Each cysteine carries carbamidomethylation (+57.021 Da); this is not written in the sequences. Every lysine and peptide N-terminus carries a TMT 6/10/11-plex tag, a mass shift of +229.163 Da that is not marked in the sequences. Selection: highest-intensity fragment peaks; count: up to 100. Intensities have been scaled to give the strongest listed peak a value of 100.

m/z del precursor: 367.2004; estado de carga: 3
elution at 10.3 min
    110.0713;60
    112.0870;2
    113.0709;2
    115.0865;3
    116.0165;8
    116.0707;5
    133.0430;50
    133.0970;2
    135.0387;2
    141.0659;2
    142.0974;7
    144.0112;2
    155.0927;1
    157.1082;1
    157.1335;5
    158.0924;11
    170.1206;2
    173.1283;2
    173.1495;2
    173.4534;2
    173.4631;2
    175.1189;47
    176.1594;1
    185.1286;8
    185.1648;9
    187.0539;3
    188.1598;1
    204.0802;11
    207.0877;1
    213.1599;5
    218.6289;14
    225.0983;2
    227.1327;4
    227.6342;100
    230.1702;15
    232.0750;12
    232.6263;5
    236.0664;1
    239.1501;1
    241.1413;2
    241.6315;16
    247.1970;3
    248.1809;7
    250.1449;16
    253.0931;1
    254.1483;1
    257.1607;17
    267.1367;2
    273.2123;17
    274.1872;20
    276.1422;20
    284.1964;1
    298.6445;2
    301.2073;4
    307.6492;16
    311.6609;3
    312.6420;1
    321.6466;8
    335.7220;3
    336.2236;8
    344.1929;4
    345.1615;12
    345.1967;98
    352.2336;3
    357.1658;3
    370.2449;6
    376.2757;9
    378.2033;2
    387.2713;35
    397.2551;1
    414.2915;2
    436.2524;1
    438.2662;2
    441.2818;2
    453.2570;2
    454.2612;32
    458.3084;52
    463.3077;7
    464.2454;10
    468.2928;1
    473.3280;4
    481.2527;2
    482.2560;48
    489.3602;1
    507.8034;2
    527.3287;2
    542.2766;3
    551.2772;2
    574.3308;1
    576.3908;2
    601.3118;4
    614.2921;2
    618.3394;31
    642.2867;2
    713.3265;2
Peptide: DHCALVR - 99%
PTMs: only the fixed ones
Molecular formula: C43[13C]4H79N14[15N]O13S
Calculated monoisotopic mass: 1098.5807 Da
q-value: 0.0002
Protein match: Conserved oligomeric Golgi complex subunit 3 (COG3, Q96JB2)
Location: 361-367
Stretches of unproven order: none
Assignments: H immonium = 110.0713, R-NH3 immonium = 112.0870, C(cam) immonium = 133.0430, y1-H2O = 157.1082, int AL-CO = 157.1335, y1-NH3 = 158.0924, y1 = 175.1189, int AL = 185.1286, int LV-CO = 185.1648, int CA-CO = 204.0802, int LV = 213.1599, whole tag = 230.1702, int CA = 232.0750, b2-H2O²⁺ = 232.6263, b2²⁺ = 241.6315, y2-NH3 = 257.1607, y2 = 274.1872, int ALV = 284.1964, b3-H2O²⁺ = 312.6420, b3²⁺ = 321.6466, int CAL = 345.1615, b1 = 345.1967, b4²⁺ = 357.1658, y3-NH3 = 370.2449, y6²⁺ = 378.2033, y3 = 387.2713, y4-NH3 = 441.2818, a2 = 454.2612, y4 = 458.3084, b2-H2O = 464.2454, b2 = 482.2560, y5-NH3 = 601.3118, a3 = 614.2921, y5 = 618.3394, b3 = 642.2867, b4 = 713.3265

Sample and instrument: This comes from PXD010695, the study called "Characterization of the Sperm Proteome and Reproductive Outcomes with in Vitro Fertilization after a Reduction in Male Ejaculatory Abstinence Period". The sample under study is from Homo sapiens. The sample was digested using trypsin. Measured on Orbitrap Fusion (HCD).